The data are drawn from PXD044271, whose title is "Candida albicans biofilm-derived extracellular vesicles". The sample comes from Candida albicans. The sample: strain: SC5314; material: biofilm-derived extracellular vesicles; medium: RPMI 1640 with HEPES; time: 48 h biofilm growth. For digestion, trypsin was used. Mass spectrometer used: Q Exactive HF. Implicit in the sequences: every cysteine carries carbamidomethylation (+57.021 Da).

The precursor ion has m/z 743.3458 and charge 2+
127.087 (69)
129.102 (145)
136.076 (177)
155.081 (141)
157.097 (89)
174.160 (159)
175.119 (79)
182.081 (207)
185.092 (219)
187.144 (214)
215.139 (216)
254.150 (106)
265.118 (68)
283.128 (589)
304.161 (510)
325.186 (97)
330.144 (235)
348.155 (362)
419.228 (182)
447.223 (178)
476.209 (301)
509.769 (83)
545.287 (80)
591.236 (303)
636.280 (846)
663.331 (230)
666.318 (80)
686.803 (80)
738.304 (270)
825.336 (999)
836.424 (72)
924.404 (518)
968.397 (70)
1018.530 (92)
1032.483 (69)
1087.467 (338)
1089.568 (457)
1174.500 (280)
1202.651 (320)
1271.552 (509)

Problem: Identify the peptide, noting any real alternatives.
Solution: ITPSYVSFN[+0.9840]GDER
Assignment confidence: near certain
Alternatives: n/a

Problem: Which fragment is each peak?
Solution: 175.119 y1, 304.161 y2, 476.209 y4, 591.236 y5, 738.304 y6, 825.336 y7, 924.404 y8, 1087.467 y9, 1174.500 y10, 1271.552 y11, 636.280 y11++, 686.803 y12++, 215.139 b2, 187.144 a2, 157.097 int(PS-CO), 185.092 int(PS), 330.144 int(PSY-H2O), 348.155 int(PSY), 447.223 int(PSYV), 136.076 imm Y

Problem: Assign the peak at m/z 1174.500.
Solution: Ion: y10. m/z: 1174.500. Corresponds to the last 10 residues (SYVSFNGDER), charge 1+.

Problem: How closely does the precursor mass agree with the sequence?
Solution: The calculated m/z equals 743.3464; accordingly, the error equals -0.9 ppm.

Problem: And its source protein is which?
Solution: Endoplasmic reticulum chaperone BIP (KAR2, A0A1D8PG96), residues 82 to 94.